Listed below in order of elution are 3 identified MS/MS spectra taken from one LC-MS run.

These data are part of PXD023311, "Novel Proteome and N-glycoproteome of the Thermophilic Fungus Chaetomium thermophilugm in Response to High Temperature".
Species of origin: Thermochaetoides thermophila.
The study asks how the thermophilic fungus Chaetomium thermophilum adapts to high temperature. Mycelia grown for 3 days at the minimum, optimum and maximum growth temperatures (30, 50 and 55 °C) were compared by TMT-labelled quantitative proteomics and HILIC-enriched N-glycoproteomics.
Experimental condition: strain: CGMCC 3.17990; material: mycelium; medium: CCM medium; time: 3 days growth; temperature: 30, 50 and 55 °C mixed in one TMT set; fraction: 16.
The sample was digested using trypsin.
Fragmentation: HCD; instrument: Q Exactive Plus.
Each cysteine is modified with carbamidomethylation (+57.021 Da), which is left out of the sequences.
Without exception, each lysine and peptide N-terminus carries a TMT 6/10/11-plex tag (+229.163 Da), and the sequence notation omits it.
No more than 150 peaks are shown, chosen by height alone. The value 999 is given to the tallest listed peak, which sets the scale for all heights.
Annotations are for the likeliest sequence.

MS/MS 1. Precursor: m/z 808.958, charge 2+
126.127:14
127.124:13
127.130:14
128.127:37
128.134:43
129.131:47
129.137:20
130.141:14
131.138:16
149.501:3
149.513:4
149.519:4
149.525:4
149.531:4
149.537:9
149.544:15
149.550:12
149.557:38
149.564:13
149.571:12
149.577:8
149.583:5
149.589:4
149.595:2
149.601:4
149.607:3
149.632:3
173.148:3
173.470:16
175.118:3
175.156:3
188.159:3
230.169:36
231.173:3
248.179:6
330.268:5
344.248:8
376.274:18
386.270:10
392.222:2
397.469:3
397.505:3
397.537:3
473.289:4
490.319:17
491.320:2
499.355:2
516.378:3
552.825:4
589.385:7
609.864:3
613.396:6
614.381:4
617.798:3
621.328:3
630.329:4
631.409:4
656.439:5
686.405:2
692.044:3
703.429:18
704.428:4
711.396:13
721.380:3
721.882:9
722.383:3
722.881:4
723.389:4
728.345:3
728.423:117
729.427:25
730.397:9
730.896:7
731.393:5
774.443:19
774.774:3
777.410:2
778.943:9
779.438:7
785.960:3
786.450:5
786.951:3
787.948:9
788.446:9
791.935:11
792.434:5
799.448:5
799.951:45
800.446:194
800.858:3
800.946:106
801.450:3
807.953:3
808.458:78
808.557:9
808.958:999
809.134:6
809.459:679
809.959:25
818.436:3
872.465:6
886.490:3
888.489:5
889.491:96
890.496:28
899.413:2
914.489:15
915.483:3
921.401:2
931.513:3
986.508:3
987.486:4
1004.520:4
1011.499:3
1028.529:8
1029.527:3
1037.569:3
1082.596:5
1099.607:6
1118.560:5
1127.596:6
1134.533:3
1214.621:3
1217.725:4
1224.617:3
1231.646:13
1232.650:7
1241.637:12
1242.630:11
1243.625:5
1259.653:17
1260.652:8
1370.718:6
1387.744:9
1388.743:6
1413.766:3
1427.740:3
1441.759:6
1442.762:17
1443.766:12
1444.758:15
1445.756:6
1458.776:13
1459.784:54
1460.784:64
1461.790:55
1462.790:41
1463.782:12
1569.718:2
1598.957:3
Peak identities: y1 (376.274), y2 (490.319), y3 (589.385), y4 (703.429), y6 (889.491), y7 (1004.520), y8 (1118.560), y9 (1231.646), b1 (386.270), b2 (499.355), b3 (613.396), b4 (728.423), b6 (914.489), b7 (1028.529), b8 (1127.596), b9 (1241.637), b9^2 (621.328), y2-17 (473.289), y4-17 (686.405), y6-17 (872.465), y7-18 (986.508), y7-17 (987.486), y9-17 (1214.621), b4-17 (711.396), b7-17 (1011.499), b9-17 (1224.617), a6 (886.490), a8 (1099.607), p-18^2 (799.951), p-17^2 (800.446), p^2 (808.958), intact tag (230.169), reporter (126.127), reporter (127.124), reporter (127.130), reporter (128.127), reporter (128.134), reporter (129.131), reporter (129.137), reporter (130.141), reporter (131.138), intact tag isotope (231.173), y2 isotope (491.320), y4 isotope (704.428), b4 isotope (729.427), p-17^2 isotope (800.946), p-17^2 2nd isotope (801.450), p^2 isotope (809.459), p^2 2nd isotope (809.959), y6 isotope (890.496), b7 isotope (1029.527), y9 isotope (1232.650), b9 isotope (1242.630), b9 2nd isotope (1243.625)
Matches:
1. RLNN(deam)GENVNK [0.99]
Modifications: deamidation on N4
Explained intensity: 77%
Order not fixed by the main ion series: G5-E6

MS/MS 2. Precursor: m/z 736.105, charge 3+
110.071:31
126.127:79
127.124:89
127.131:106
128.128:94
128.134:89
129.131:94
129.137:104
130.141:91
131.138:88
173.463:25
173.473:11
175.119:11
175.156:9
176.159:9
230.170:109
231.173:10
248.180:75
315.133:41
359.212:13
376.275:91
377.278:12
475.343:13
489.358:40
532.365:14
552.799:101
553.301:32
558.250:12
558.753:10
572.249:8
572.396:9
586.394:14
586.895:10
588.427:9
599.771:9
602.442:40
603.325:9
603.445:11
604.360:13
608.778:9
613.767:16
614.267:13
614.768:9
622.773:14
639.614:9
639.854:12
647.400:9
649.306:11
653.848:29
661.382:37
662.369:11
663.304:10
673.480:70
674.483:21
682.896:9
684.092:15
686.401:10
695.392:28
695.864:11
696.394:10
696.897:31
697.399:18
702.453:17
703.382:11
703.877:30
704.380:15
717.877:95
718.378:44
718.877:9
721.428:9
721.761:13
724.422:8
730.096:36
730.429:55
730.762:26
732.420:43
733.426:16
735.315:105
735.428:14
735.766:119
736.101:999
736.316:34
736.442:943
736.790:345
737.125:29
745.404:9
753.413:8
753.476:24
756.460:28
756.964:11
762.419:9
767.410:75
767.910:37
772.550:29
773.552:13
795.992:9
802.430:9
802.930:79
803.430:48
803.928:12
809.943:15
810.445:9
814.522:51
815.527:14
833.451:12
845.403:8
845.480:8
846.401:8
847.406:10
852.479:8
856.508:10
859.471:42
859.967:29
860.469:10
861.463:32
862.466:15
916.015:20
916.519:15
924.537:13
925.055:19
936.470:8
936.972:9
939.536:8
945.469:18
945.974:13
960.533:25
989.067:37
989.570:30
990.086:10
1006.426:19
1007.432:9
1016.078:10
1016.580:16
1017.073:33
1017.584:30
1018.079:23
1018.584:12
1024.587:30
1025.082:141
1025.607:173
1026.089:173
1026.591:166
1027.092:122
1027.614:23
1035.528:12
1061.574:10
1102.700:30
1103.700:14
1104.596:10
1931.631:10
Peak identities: y1 (376.275), y2 (489.358), y3 (602.442), y4 (673.480), y5 (772.550), y8 (1102.700), y13^2 (924.537), b1 (359.212), b6 (1104.596), b6^2 (552.799), b7^2 (603.325), b8^2 (653.848), b9^2 (717.877), b10^2 (767.410), b11^2 (802.930), b12^2 (859.471), b13^2 (916.015), p-18^3 (730.096), p-17^3 (730.429), p^3 (736.101), intact tag (230.170), reporter (126.127), reporter (127.124), reporter (127.131), reporter (128.128), reporter (128.134), reporter (129.131), reporter (129.137), reporter (130.141), reporter (131.138), intact tag isotope (231.173), y1 isotope (377.278), b6^2 isotope (553.301), y3 isotope (603.445), y4 isotope (674.483), b9^2 isotope (718.378), b9^2 2nd isotope (718.877), p-17^3 isotope (730.762), p^3 isotope (736.442), b10^2 isotope (767.910), y5 isotope (773.552), b11^2 isotope (803.430), b11^2 2nd isotope (803.928), b12^2 isotope (859.967), b12^2 2nd isotope (860.469), b13^2 isotope (916.519), y8 isotope (1103.700)
Matches:
1. EESKGN(deam)TTQVALIK [0.85]
Modifications: deamidation on N6
Explained intensity: 58%
Order not fixed by the main ion series: E2-N6

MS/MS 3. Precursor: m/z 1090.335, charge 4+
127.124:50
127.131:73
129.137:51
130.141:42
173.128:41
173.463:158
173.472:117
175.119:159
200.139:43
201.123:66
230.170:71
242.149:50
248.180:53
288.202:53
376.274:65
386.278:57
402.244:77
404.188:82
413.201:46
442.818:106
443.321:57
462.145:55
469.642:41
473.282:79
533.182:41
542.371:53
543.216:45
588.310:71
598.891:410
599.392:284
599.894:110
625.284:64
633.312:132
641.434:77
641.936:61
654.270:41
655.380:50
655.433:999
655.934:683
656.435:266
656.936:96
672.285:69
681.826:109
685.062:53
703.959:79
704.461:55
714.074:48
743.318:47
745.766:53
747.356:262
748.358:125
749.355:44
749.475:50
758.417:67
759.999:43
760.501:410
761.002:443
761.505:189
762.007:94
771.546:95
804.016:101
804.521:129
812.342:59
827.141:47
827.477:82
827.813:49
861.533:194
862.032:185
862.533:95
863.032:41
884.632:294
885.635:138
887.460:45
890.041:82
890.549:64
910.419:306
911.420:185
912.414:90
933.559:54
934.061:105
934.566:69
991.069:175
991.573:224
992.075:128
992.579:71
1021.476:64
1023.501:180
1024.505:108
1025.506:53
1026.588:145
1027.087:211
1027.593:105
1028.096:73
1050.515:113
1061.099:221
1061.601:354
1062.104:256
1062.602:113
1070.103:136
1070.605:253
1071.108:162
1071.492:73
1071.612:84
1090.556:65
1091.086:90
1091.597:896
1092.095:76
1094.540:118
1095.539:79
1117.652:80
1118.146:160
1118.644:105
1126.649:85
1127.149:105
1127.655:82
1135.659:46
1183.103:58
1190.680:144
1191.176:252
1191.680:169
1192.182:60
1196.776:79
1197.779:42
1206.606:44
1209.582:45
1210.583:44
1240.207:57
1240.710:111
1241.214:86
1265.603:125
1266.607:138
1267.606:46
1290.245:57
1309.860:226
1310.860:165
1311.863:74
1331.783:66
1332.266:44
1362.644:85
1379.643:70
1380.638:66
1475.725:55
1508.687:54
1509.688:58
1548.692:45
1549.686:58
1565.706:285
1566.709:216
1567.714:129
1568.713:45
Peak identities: y1 (175.119), y2 (288.202), y3 (402.244), y4 (473.282), y5 (633.312), y6 (747.356), y7 (910.419), y8 (1023.501), y9 (1094.540), y11 (1265.603), y12 (1379.643), y13 (1508.687), y14 (1565.706), b3 (771.546), b3^2 (386.278), b4 (884.632), b4^2 (442.818), b7 (1196.776), b7^2 (598.891), b8 (1309.860), b8^2 (655.433), b9^2 (703.959), b10^2 (760.501), b11^2 (804.016), b12^2 (861.533), b13^2 (890.041), b14^2 (933.559), b15^2 (991.069), b16^2 (1026.588), b17^2 (1070.103), b18^2 (1126.649), b19^2 (1190.680), b20^2 (1240.207), y14-17 (1548.692), b17-18^2 (1061.099), b17-17^2 (1061.601), internal IS-28 (173.128), internal IS (201.123), internal LQ (242.149), internal PISD (413.201), intact tag (230.170), reporter (127.124), reporter (127.131), reporter (129.137), reporter (130.141), b4^2 isotope (443.321), b7^2 isotope (599.392), b7^2 2nd isotope (599.894), b8^2 isotope (655.934), b8^2 2nd isotope (656.435), b8^2 3rd isotope (656.936), b9^2 isotope (704.461), y6 isotope (748.358), y6 2nd isotope (749.355), b10^2 isotope (761.002), b10^2 2nd isotope (761.505), b10^2 3rd isotope (762.007), b11^2 isotope (804.521), b12^2 isotope (862.032), b12^2 2nd isotope (862.533), b12^2 3rd isotope (863.032), b4 isotope (885.635), b13^2 isotope (890.549), y7 isotope (911.420), b14^2 isotope (934.061), b14^2 2nd isotope (934.566), b15^2 isotope (991.573), b15^2 2nd isotope (992.075), b15^2 3rd isotope (992.579), y8 isotope (1024.505), y8 2nd isotope (1025.506), b16^2 isotope (1027.087), b16^2 2nd isotope (1027.593), b16^2 3rd isotope (1028.096), b17-17^2 isotope (1062.104), b17-17^2 2nd isotope (1062.602), b17^2 isotope (1070.605), b17^2 2nd isotope (1071.108), b17^2 3rd isotope (1071.612), y9 isotope (1095.539), b18^2 isotope (1127.149), b18^2 2nd isotope (1127.655), b19^2 isotope (1191.176), b19^2 2nd isotope (1191.680), b19^2 3rd isotope (1192.182), b7 isotope (1197.779), b20^2 isotope (1240.710), b20^2 2nd isotope (1241.214), y11 isotope (1266.607), y11 2nd isotope (1267.606), b8 isotope (1310.860), b8 2nd isotope (1311.863), y12 isotope (1380.638), y13 isotope (1509.688), y14-17 isotope (1549.686), y14 isotope (1566.709), y14 2nd isotope (1567.714), y14 3rd isotope (1568.713)
Matches:
1. KLALPTNLPISDGSDASLQVVTIGENGNALYNCANIR via the M+1 peak [0.98]
Modifications: only the fixed ones
Explained intensity: 77%
Order not fixed by the main ion series: K1-A3, P5-N7, V21-I23, G27-N28